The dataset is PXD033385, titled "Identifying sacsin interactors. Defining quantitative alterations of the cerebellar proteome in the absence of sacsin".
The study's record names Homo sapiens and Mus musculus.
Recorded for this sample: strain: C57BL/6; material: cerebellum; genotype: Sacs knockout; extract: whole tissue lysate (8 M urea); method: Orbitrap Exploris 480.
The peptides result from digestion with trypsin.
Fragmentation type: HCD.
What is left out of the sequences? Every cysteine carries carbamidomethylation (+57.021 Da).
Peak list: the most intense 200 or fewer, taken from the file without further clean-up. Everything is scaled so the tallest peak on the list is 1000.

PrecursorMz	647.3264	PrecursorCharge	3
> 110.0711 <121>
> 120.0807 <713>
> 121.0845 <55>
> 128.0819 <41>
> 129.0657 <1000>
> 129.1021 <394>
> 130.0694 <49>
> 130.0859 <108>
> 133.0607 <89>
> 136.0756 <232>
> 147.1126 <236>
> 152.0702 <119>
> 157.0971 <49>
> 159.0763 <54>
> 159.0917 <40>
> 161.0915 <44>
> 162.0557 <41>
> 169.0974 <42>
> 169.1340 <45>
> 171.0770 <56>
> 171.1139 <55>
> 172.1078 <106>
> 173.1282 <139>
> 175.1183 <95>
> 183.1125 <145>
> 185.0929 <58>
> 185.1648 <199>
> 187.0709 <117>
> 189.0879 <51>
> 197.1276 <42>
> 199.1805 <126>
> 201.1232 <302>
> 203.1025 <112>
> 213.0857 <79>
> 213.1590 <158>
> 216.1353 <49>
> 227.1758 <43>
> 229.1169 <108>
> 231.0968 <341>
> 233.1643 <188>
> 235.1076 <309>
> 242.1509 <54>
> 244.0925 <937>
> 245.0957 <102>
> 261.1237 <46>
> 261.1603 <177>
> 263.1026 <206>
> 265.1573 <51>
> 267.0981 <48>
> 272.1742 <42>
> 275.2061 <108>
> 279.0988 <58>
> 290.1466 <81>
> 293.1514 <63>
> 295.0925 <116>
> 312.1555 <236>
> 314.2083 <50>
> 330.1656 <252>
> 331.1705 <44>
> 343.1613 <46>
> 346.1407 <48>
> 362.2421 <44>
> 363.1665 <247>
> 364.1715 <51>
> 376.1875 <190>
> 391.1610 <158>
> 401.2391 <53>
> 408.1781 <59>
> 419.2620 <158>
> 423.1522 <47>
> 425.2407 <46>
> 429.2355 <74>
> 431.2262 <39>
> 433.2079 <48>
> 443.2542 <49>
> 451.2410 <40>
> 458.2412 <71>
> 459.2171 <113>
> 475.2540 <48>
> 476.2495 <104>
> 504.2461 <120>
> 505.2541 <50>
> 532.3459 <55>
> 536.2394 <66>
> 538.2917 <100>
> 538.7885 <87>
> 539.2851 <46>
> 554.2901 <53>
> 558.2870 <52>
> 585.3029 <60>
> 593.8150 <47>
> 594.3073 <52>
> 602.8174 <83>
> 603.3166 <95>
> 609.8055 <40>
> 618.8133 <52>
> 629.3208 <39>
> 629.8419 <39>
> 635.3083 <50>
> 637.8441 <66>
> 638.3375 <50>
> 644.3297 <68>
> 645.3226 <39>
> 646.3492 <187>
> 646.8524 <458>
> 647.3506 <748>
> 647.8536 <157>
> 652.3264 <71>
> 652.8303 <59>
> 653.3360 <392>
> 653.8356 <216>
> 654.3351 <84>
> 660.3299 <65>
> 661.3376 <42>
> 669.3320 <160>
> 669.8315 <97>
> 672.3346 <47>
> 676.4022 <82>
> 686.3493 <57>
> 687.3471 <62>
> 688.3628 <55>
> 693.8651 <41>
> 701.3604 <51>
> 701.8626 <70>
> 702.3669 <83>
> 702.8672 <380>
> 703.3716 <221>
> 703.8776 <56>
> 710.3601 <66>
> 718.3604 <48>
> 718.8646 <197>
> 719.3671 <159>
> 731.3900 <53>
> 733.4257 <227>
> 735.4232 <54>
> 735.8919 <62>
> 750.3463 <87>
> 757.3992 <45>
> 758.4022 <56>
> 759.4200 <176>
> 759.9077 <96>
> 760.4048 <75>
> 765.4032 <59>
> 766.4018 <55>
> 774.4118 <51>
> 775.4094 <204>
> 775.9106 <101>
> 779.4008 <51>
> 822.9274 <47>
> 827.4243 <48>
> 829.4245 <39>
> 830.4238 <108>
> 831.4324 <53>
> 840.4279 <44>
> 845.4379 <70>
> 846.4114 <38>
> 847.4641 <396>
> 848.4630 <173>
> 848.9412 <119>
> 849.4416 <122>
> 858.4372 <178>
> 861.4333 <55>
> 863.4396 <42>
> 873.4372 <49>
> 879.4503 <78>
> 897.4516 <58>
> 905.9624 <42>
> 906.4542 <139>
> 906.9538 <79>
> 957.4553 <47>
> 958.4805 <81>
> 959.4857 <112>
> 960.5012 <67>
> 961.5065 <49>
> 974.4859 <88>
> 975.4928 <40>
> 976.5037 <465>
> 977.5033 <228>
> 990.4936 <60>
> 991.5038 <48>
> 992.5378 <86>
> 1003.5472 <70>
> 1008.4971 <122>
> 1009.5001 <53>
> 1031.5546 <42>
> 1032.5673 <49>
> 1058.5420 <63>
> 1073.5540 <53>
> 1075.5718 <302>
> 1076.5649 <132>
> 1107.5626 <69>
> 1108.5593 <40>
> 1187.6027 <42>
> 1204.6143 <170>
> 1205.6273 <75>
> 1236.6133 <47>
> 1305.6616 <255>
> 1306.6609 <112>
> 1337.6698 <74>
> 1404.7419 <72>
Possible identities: no confident match